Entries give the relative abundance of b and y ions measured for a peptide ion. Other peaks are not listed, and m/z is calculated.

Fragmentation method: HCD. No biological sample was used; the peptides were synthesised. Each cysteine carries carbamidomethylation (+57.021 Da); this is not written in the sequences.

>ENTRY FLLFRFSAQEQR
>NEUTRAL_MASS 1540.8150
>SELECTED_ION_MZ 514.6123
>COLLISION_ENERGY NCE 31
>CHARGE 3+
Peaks
175.119 [20] [y1]  261.160 [110] [b2]  303.178 [70] [y2]  432.220 [20] [y3]  511.262 [20] [y8 2+]  560.279 [20] [y4]  584.797 [220] [y9 2+]  631.316 [10] [y5]  641.339 [999] [y10 2+]  697.881 [190] [y11 2+]
865.416 [10] [y7]

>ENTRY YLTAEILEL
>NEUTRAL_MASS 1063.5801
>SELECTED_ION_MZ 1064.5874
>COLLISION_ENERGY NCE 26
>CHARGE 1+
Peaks
261.145 [30] [y2]  277.155 [80] [b2]  374.229 [40] [y3]  378.202 [100] [b3]  449.239 [80] [b4]  487.313 [40] [y4]  578.282 [829] [b5]  616.355 [40] [y5]  687.392 [10] [y6]  691.366 [999] [b6]
788.440 [20] [y7]  804.450 [360] [b7]  933.493 [270] [b8]

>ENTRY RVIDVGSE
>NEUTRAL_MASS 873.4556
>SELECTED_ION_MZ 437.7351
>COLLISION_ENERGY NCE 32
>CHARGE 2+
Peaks
148.060 [480] [y1]  235.092 [240] [y2]  256.177 [50] [b2]  292.114 [30] [y3]  369.261 [80] [b3]  484.288 [999] [b4]  583.356 [250] [b5]  640.378 [500] [b6]  727.410 [200] [b7]

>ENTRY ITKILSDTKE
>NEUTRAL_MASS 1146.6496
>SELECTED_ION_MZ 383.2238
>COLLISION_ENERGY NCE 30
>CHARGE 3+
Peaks
148.060 [450] [y1]  215.139 [420] [b2]  276.155 [649] [y2]  343.234 [779] [b3]  377.203 [959] [y3]  456.318 [360] [b4]  467.266 [230] [y8 2+]  492.230 [270] [y4]  517.790 [490] [y9 2+]  569.402 [130] [b5]
579.262 [869] [y5]  692.346 [829] [y6]  805.430 [999] [y7]